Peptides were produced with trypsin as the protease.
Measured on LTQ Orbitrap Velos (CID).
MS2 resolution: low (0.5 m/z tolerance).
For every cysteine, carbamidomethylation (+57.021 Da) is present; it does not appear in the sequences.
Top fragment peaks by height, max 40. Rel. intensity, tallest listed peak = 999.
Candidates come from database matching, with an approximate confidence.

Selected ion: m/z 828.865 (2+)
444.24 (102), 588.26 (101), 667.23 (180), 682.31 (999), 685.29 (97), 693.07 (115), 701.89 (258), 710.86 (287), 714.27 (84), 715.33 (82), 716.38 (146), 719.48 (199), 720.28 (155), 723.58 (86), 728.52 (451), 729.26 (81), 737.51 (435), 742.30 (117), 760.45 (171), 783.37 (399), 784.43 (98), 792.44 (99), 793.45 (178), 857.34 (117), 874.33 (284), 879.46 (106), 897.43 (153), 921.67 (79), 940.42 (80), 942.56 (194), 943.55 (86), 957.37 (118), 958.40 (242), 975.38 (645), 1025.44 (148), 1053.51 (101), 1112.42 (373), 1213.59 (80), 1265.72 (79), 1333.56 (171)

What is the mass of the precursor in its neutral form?
1655.715 Da, obtained as 2 × (m/z − 1.00728).

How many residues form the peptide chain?
The peptide has 15 residues.

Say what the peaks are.
682.31 y6
783.37 y7
897.43 y8
1025.44 y9
1112.42 y10
1213.59 y11
444.24 b4
874.33 b8
975.38 b9
1333.56 b12
879.46 y8-H2O
742.30 b7-H2O
857.34 b8-NH3
957.37 b9-H2O
958.40 b9-NH3
784.43 y7 13C

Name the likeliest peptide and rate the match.
NQNSTSQNTPNFSAF
Estimated probability: 99%

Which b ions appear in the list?
b4, b8, b9 and b12.

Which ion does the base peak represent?
The ion y6 accounts for m/z 682.31: the last 6 residues (PNFSAF), charge 1+.